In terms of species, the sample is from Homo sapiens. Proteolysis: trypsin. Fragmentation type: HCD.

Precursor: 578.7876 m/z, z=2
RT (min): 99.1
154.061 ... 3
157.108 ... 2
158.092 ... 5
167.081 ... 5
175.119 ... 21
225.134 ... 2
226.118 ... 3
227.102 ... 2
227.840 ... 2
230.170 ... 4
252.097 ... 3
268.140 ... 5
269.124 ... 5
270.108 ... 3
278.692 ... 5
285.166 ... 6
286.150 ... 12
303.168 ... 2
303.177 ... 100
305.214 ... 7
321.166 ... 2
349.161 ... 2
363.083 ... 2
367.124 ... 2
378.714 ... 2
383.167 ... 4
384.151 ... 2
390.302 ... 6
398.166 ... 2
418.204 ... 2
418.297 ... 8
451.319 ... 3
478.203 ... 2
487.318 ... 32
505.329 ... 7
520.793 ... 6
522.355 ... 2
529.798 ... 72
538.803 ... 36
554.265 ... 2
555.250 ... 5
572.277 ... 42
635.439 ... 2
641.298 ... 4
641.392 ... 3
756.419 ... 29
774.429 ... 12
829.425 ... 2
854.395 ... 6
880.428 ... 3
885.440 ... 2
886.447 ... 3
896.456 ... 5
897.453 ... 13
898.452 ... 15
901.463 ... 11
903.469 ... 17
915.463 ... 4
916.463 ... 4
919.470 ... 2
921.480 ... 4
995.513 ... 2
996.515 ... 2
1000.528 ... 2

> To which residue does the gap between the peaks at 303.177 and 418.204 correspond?
The difference is 115.027, which corresponds to aspartate (D), residue mass 115.027.

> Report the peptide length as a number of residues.
A total of 7 residues.

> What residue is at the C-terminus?
Residue: arginine (R).

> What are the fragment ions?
[(175.119, "y1 +R"), (303.177, "y2 +Q"), (418.204, "y3 +D"), (572.277, "y5 +PG"), (418.297, "b1 +[TMTpro]-I"), (854.395, "b5"), (157.108, "y1-H2O"), (158.092, "y1-NH3"), (285.166, "y2-H2O"), (286.150, "y2-NH3"), (554.265, "y5-H2O"), (555.250, "y5-NH3"), (641.298, "y6-H3PO4"), (487.318, "b2-H3PO4"), (641.392, "b4-H3PO4"), (756.419, "b5-H3PO4"), (390.302, "a1"), (529.798, "precursor-H3PO4++"), (270.108, "internal PGD"), (398.166, "internal PGDQ"), (305.214, "intact tag")]

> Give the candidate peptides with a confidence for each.
* [TMTpro]-IS[Phospho]PGDQR (0.99)

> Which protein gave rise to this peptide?
Neural proliferation differentiation and control protein 1 (NPDC1, Q9NQX5), residues 235 to 241.

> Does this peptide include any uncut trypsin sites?
None present.

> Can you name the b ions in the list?
b1 and b5.